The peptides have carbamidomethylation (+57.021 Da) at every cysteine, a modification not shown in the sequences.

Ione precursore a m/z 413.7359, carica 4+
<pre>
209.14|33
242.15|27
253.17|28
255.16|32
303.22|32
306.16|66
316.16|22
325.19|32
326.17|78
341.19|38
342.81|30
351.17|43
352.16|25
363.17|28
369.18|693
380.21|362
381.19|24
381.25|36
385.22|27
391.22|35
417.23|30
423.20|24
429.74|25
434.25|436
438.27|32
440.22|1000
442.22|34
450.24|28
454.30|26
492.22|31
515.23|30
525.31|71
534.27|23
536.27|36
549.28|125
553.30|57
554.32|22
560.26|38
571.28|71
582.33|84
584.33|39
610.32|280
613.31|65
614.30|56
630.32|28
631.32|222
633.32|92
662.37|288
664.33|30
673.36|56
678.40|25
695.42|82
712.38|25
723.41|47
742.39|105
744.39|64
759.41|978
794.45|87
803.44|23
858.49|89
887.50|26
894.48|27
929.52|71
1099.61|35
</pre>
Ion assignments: AIG internal (242.15), y(2) (303.22), PLD internal (326.17), a(3) (341.19), b(3)-H2O (351.17), b(3)-NH3 (352.16), b(3) (369.18), y(6)^2 (380.21), LAVP internal (381.25), y(3)-NH3 (417.23), b(4)-NH3 (423.20), y(7)^2 (429.74), y(3) (434.25), b(4) (440.22), a(5) (525.31), b(5)-NH3 (536.27), y(4) (549.28), b(5) (553.30), a(6) (582.33), b(6) (610.32), PLDMR internal (613.31), y(5) (662.37), a(7) (695.42), b(7) (723.41), y(6)-NH3 (742.39), y(6) (759.41), b(8) (794.45), y(7) (858.49), y(8) (929.52), y(10) (1099.61)
Rank 1: RPDAIGLAVPLDMRK, confident, 99%
Mods: none | Formula: C72H126N22O20S | Error: -5.7 ppm | Share of listed intensity explained: 79% | Cleavages seen: 11 of 14 | Source protein: Portal protein (11, Q9B0B0) | Residues: 39-53 | Residues whose order the peaks leave open: R1-D3, R14-K15

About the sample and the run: The sample is from Mycobacterium phage Bxb1. Sample conditions: material: purified phage particles; extract: SDS lysate, S-trap tryptic digest. Enzymatic digestion was performed using trypsin. Instrument of acquisition: timsTOF Pro 2.